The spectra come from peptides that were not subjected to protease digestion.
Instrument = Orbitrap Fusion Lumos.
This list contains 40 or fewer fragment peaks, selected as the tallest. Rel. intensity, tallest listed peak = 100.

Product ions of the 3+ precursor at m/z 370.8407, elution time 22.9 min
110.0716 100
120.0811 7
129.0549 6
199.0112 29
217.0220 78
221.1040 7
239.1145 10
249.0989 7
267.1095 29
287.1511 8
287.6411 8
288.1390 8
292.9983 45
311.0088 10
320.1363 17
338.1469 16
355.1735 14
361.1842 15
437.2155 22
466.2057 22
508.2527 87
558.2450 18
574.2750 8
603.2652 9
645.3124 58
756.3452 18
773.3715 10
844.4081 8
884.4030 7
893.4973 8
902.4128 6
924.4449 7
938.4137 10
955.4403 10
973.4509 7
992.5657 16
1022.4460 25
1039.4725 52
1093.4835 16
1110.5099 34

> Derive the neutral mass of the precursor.
It is 1109.500 Da, since (m/z − 1.00728) × 3 gives that value.

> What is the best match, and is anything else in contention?
HEAQHFRDA
Reliability: almost certain

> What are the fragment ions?
immonium H 110.0716
immonium F 120.0811
a2+ 239.1145
b2-H2O+ 249.0989
b2+ 267.1095
b3-H2O+ 320.1363
b3+ 338.1469
y3+ 361.1842
b4+ 466.2057
y4+ 508.2527
b5+ 603.2652
y5+ 645.3124
y6-NH3+ 756.3452
y6+ 773.3715
y7+ 844.4081
y8-H2O+ 955.4403
y8+ 973.4509
precursor+ 1110.5099

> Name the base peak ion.
It is immonium H at m/z 110.0716: the immonium ion of histidine.